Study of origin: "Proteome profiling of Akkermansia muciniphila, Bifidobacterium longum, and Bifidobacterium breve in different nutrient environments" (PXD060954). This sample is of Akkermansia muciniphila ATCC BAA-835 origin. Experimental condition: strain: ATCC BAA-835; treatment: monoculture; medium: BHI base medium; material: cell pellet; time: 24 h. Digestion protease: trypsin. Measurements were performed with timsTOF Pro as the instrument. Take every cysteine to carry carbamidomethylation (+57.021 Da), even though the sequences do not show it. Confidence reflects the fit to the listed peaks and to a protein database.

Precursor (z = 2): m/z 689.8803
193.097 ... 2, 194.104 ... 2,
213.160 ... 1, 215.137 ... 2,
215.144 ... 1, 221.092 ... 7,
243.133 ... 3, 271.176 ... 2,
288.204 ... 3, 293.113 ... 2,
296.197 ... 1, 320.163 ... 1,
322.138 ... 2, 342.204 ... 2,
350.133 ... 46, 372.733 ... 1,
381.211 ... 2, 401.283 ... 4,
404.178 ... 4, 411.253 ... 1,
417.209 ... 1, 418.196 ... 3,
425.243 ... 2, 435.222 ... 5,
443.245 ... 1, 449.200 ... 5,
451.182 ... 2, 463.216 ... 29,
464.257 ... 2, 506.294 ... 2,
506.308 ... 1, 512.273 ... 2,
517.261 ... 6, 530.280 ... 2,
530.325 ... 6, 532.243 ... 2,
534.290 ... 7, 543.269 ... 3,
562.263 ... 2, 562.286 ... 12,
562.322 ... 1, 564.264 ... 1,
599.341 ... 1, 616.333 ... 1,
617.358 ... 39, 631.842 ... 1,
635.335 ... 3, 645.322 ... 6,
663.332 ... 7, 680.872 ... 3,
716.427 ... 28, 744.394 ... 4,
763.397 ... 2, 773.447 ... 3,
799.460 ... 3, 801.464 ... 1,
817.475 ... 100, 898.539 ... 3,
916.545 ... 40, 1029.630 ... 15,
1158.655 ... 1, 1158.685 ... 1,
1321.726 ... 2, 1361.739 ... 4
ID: GYELVTVSELIR, confident, 99%
Formula: C62H103N15O20
Calculated monoisotopic mass: 1377.7504 Da
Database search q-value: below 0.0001
Protein match: Polysaccharide deacetylase (Amuc_1500, B2UL49)
Species: Akkermansia muciniphila
Labelled peaks: 193.097 [a2] | 213.160 [int. LV] | 215.137 [int. EL-CO] | 221.092 [b2] | 243.133 [int. EL] | 271.176 [y2-NH3] | 288.204 [y2] | 293.113 [int. YE] | 322.138 [a3] | 342.204 [int. ELV] | 350.133 [b3] | 401.283 [y3] | 435.222 [a4] | 443.245 [int. ELVT] | 463.216 [b4] | 506.308 [y9-H2O++] | 530.325 [y4] | 534.290 [a5] | 562.286 [b5] | 599.341 [y5-H2O] | 617.358 [y5] | 635.335 [a6] | 645.322 [b6-H2O] | 663.332 [b6] | 680.872 [precursor-H2O++] | 716.427 [y6] | 744.394 [b7-H2O] | 799.460 [y7-H2O] | 817.475 [y7] | 898.539 [y8-H2O] | 916.545 [y8] | 1029.630 [y9] | 1158.685 [y10] | 1321.726 [y11]